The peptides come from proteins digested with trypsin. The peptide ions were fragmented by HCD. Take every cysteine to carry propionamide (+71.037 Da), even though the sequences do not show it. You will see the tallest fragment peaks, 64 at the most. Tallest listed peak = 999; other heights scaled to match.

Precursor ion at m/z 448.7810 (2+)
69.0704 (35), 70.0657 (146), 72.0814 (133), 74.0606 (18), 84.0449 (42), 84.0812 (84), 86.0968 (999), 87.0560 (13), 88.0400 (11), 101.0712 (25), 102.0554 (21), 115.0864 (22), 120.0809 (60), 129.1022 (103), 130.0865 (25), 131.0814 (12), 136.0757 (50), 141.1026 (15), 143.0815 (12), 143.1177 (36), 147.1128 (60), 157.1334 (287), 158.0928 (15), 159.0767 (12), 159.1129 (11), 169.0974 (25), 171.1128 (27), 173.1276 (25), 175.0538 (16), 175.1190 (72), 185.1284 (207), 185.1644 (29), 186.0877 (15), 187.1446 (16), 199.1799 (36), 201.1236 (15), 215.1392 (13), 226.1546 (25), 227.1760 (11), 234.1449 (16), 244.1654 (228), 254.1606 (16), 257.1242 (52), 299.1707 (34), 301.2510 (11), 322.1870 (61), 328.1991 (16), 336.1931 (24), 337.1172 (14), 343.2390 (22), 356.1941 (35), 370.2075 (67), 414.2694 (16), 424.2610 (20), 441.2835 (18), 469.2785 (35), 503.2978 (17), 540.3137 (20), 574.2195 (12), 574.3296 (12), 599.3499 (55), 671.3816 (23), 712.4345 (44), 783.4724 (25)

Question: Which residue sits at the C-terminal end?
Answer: It is lysine (K).

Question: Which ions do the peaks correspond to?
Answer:
70.0657  imm. P
72.0814  imm. V
84.0449  imm. Q-NH3
84.0812  imm. K-NH3
86.0968  imm. L/I
101.0712  imm. Q
129.1022  y1-H2O
130.0865  y1-NH3
143.1177  LG-CO internal
147.1128  y1
157.1334  a2
158.0928  GQ-CO internal
171.1128  LG internal
185.1284  b2
186.0877  GQ internal
226.1546  y2-H2O
244.1654  y2
257.1242  GQA internal
299.1707  LGQ internal
356.1941  GQAV internal
370.2075  ALGQ internal
414.2694  y4
599.3499  y6
712.4345  y7
783.4724  y8

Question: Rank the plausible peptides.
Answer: IALGQAVPK - confident